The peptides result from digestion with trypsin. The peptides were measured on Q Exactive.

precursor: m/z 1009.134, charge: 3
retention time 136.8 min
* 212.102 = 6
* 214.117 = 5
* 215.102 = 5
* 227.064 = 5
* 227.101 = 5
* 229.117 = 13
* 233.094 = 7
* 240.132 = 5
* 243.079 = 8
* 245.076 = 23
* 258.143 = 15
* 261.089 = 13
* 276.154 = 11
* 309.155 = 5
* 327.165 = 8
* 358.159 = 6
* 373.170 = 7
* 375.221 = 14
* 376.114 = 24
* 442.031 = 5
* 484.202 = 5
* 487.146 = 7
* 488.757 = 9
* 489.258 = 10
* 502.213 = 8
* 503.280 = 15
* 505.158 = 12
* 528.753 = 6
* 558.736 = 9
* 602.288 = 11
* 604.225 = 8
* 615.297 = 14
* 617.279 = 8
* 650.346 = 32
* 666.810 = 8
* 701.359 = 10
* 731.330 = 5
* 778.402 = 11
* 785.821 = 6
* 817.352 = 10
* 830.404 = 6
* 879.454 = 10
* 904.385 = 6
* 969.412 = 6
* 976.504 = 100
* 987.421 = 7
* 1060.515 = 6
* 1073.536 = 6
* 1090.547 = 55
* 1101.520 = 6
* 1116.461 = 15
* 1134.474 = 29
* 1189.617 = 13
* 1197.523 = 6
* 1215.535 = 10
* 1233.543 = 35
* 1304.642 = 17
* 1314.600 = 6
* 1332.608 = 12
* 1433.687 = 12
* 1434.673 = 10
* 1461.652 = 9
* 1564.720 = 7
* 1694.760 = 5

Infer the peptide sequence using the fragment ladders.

The precursor has m/z 1009.134 and charge 3+, which gives a neutral mass of 3024.380 Da.

Reading from the C-terminal end, the y series starts at water plus a proton (19.018):
y2 276.154: +257.136 = maybe A + W, or E + K, or R + T; order not shown
y3 375.221: +99.067 = V
y4 503.280: +128.059 = Q
y5 650.346: +147.066 = F
y6 778.402: +128.056 = Q
y7 879.454: +101.052 = T
y8 976.504: +97.050 = P
y9 1090.547: +114.043 = N
y10 1189.617: +99.070 = V
y11 1304.642: +115.025 = D
y12 1433.687: +129.045 = E
y13 1564.720: +131.033 = M
Between the last y ion and the whole peptide (MH+): 1460.67 = a gap, left open

b series, N-terminal residue first, counted from a proton (1.007):
b(n) 258.143: +257.136 = maybe A + W, or E + K, or R + T; order not shown
b(n) 373.170: +115.027 = D
b(n) 502.213: +129.043 = E
b(n) 615.297: +113.084 = L/I
b(n) 817.352: +202.055 = maybe D + S; order not shown
b(n) 904.385: +87.033 = S
b(n) 1134.474: +230.089 = maybe E + T, or M + V; order not shown
b(n) 1233.543: +99.069 = V
b(n) 1332.608: +99.065 = V
b(n) 1461.652: +129.044 = E

Combined: <257.136>DEL<202.055>S<230.089>VVEMEDVNPTQFQV<257.136>. These steps give only the mass of each gap. L stands for leucine or isoleucine, which have the same mass.

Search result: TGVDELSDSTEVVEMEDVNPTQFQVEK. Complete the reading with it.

257.136 Da is TGV, whose residues add up to 257.138.
202.055 Da is SD, whose residues add up to 202.059.
230.089 Da is TE, whose residues add up to 230.090.
257.136 Da is EK, whose residues add up to 257.138.
The whole peptide comes to 3024.376 Da, against 3024.380 measured.

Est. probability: 99%
Peak identities: 212.10 = internal NP, 214.12 = internal VN, 215.10 = internal VD, 227.06 = internal DE-H2O, 229.12 = internal EV, 233.09 = internal EM-CO, 240.13 = b3-H2O, 243.08 = internal EM-H2O, 245.08 = internal DE, 258.14 = b3, 261.09 = internal EM, 276.15 = y2, 309.16 = internal PTQ-H2O, 327.17 = internal PTQ, 358.16 = internal DEL, 373.17 = b4, 375.22 = y3, 376.11 = internal MED, 484.20 = b5-H2O, 488.76 = y8++, 489.26 = y8++ M+1, 502.21 = b5, 503.28 = y4, 505.16 = internal EMED, 602.29 = internal PTQFQ, 615.30 = b6, 650.35 = y5, 701.36 = internal PTQFQV, 778.40 = y6, 817.35 = b8, 879.45 = y7, 904.39 = b9, 976.50 = y8, 987.42 = b10-H2O, 1090.55 = y9, 1116.46 = b11-H2O, 1134.47 = b11, 1189.62 = y10, 1197.52 = y21-NH3++, 1215.54 = b12-H2O, 1233.54 = b12, 1304.64 = y11, 1314.60 = b13-H2O, 1332.61 = b13, 1433.69 = y12, 1461.65 = b14, 1564.72 = y13